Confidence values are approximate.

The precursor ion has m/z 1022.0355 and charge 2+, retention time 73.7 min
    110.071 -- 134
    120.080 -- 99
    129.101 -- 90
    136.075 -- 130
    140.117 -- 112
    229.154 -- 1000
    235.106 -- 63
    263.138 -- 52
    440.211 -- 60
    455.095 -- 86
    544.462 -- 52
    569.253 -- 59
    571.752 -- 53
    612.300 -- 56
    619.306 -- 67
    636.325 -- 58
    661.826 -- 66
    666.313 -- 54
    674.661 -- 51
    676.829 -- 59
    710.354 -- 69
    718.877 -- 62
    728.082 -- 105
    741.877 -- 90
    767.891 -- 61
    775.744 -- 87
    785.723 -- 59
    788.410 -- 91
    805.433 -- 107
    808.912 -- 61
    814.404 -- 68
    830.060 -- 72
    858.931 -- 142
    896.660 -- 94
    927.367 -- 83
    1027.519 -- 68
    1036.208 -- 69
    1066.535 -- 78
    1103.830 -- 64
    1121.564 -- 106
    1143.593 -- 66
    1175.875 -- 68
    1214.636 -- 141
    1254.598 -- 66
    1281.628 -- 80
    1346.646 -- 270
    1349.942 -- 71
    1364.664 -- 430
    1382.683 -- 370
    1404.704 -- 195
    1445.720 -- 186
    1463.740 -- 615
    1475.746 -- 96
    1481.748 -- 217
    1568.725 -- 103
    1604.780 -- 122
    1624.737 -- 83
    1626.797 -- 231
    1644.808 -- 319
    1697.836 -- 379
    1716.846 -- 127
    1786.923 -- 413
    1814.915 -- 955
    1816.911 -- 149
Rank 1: QPRYFIFNSQTVYAVPI [90%]
Chemical formula: C98H143N23O25; Calculated monoisotopic mass: 2042.0625 Da; Precursor mass error: -3.0 ppm; Cleavages seen: 7 of 16; Protein match: Sodium-coupled neutral amino acid symporter 2 (SLC38A2, A2VE31); Position in protein: 282-298; Protein's organism: Bos taurus; Order not fixed by the main ion series: Q1-I6, F7-N8, S9-Q10, A14-V15, P16-I17
Peak labels:
229.154,y2
805.433,b6
1066.535,b8
1281.628,b10
1382.683,b11
1481.748,b12
1644.808,b13
1814.915,b15
788.410,b6-NH3
1364.664,b11-H2O
1463.740,b12-H2O
1626.797,b13-H2O
1697.836,b14-H2O
1786.923,a15
235.106,internal YA
263.138,internal VY
120.080,imm. F
136.075,imm. Y

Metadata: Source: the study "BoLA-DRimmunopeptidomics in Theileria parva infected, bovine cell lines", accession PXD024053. The sample was obtained from Bos taurus. Cell lysis, BoLA-I depletion then BoLA-DR immunoaffinity capture (ILA-21), acid elution, RP-HPLC fractionation with odd/even pooling; nanoLC-MS/MS on PepMap C18, HCD top20 on Orbitrap Fusion Lumos or Q Exactive HF-X. Prep note: protease digestion skipped.